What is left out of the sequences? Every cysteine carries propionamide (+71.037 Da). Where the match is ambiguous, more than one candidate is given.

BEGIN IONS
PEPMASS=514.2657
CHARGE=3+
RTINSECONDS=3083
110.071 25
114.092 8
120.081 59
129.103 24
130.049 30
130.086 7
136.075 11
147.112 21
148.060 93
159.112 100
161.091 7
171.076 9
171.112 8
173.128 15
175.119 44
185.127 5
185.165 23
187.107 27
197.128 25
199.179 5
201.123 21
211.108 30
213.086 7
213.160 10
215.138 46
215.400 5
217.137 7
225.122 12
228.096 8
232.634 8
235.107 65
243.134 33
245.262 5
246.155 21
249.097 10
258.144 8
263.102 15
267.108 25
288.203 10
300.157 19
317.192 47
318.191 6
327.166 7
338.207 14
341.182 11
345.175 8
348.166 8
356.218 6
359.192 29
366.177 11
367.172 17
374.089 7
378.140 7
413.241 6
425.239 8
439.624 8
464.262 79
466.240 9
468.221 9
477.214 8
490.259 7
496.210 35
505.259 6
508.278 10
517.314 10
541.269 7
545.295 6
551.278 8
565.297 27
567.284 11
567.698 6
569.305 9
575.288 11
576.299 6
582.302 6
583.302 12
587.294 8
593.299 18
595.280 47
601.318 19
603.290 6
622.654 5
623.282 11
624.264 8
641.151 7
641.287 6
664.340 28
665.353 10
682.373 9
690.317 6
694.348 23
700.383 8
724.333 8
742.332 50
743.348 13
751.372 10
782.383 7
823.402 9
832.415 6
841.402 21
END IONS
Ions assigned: 148.06 y1 +E, 641.29 y5, 742.33 y6 +T, 841.40 y7 +V, 243.13 b2 +EL, 356.22 b3 +L, 601.32 b6 +STG, 700.38 b7 +V, 130.05 y1-H2O, 623.28 y5-H2O, 624.26 y5-NH3, 225.12 b2-H2O, 338.21 b3-H2O, 425.24 b4-H2O, 583.30 b6-H2O, 682.37 b7-H2O, 215.14 a2, 258.14 int TGV, 345.18 int STGV, 348.17 int HEV-H2O, 359.19 int LSTG, 366.18 int HEV, 367.17 int TQH, 466.24 int VTQH, 496.21 int TQHE, 110.07 Imm-H
Candidate: ELLSTGVVTQHEVE
Assignment confidence: almost certain
Other contenders: none in contention
PTMs: none | Elemental formula: C66H109N17O25 | Calculated mass: 1539.7781 Da | Explained intensity: 31% | Backbone bonds with an ion: 7 of 13 | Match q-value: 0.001 | Source protein: Succinyl-CoA:glutarate-CoA transferase (SUGCT, A0AAA9S0N1) | Protein's organism: Bos taurus

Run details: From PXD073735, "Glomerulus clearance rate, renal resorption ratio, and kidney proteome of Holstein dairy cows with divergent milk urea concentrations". The origin of the sample is Bos taurus. Sample details: strain: German Holstein; material: kidney cortex and medulla; medium: total mixed ration, 15% crude protein. Peptides were generated by digestion with trypsin. These spectra were measured on Q Exactive HF.